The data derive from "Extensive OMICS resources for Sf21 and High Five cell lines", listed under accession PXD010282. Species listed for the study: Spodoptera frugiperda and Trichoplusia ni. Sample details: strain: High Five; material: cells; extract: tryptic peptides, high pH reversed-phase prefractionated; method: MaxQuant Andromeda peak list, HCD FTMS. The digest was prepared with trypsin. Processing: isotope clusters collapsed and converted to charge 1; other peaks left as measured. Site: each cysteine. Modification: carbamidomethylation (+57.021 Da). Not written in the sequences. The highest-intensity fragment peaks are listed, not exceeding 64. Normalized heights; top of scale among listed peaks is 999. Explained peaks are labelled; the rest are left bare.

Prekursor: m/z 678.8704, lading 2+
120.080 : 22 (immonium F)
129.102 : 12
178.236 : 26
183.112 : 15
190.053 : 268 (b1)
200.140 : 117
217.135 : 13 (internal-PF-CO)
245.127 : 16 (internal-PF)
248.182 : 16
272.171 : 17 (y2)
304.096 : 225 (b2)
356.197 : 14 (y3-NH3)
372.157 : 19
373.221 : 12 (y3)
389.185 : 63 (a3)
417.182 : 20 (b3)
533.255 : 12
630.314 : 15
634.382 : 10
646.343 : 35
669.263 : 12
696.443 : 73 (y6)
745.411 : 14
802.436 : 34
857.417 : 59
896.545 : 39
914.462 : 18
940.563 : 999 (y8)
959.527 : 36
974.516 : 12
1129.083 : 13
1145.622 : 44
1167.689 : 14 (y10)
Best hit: (+42.01)-M(+15.99)NIPFPILTPR (0.99)
PTMs: acetylation on the N-terminus and oxidation on M1
Mass error: -0.7 ppm
Explained intensity: 76%
Cleavages seen: 6 of 10
Species: Trichoplusia ni